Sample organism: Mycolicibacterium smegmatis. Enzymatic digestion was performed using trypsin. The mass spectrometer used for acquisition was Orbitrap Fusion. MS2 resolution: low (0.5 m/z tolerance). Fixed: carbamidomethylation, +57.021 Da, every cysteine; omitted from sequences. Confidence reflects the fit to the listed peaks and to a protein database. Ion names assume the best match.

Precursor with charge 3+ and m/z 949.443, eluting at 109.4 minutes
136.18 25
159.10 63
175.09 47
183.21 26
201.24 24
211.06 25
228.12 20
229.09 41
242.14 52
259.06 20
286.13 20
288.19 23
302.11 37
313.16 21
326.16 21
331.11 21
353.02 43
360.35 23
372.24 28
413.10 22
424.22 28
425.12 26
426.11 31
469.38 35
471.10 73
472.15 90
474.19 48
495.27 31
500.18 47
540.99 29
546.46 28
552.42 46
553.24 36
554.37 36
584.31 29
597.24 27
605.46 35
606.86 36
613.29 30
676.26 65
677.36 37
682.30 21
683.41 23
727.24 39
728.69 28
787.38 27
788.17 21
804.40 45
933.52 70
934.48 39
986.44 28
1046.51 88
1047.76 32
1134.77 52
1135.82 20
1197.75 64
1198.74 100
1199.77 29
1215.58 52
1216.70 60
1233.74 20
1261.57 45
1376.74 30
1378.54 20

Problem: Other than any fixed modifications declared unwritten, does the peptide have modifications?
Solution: No modifications to list.

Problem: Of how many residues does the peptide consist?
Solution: Length: 25 residues.

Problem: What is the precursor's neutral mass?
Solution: M = (m/z − 1.00728) × 3 = 2845.307 Da.

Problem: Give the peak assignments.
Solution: 175.09 y1 +R, 288.19 y2 +L, 474.19 y4 +DA, 605.46 y5 +M, 676.26 y6 +A, 804.40 y7 +Q, 933.52 y8 +E, 1046.51 y9 +L, 1261.57 y11 +SQ, 1376.74 y12 +D, 242.14 b2 +LQ, 500.18 b4 +EE, 613.29 b5 +L, 787.38 y7-17, 159.10 immonium W, 677.36 y6 iso1, 934.48 y8 iso1

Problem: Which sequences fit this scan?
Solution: LQEELDAADAWDIDSQLEQAMDALR
Estimated probability: 99%
Close rivals: none in contention

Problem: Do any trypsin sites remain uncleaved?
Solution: Zero.

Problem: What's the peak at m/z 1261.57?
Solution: The identity of the m/z 1261.57 peak is y11: the last 11 residues (SQLEQAMDALR), charge 1+.

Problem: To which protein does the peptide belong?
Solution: Energy-dependent translational throttle protein EttA (ettA, I7FI28), residues 124 to 148.

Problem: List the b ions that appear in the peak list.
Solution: b2, b4 and b5.